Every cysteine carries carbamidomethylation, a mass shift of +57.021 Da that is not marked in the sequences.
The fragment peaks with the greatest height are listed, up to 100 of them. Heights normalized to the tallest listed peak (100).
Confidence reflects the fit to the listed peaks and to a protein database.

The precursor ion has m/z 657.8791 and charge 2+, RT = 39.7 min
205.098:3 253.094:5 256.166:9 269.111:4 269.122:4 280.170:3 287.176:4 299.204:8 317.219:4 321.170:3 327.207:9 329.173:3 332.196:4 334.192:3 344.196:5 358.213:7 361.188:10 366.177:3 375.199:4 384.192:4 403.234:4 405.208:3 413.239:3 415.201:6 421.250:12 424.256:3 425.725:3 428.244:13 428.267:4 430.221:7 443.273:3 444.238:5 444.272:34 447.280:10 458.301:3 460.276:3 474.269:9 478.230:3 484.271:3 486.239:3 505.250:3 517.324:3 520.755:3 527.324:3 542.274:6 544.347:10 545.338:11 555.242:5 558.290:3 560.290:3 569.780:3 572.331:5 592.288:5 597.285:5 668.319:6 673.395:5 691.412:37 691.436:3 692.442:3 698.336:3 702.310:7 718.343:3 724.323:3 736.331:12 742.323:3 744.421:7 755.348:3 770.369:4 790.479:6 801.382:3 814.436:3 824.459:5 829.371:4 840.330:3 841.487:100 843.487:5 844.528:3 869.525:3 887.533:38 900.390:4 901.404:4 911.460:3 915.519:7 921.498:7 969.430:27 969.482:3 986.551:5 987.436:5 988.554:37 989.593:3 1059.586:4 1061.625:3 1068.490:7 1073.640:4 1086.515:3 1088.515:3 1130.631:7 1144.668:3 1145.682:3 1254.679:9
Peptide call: LAAAFPAQSILGR [high]
Mods: none
Calculated mass: 1313.7456 Da
Mass error: -1.5 ppm
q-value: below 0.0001
Protein match: GGDEF/EAL phosphodiesterase PdeA (pdeA, A0A0H3CDG5)
Protein's organism: Caulobacter vibrioides
Observed mass: 1313.744 Da
Residues the ladder does not order: L1-A2, P6-A7, I10-R13
Annotation: 458.30: y(4); 545.34: y(5); 673.40: y(6); 841.49: y(8); 421.25: y(8)(2+); 988.55: y(9); 1059.59: y(10); 1130.63: y(11); 256.17: b(3); 327.21: b(4); 474.27: b(5); 527.32: y(5)-H2O; 824.46: y(8)-NH3; 299.20: a(4); 361.19: int AAAF
Probably co-isolated: MTLSMHQASVPVFVQGLK, charge 3, m/z 658.35; its peaks: 317.22: y(3); 544.35: y(5); 691.41: y(6); 790.48: y(7); 829.37: b(7); 887.53: y(8); 987.44: b(9); 1144.67: y(11)

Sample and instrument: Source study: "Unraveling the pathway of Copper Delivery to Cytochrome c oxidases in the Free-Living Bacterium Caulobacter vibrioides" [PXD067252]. Species of origin: Caulobacter vibrioides NA1000. For digestion, trypsin was used. Instrument | timsTOF Pro.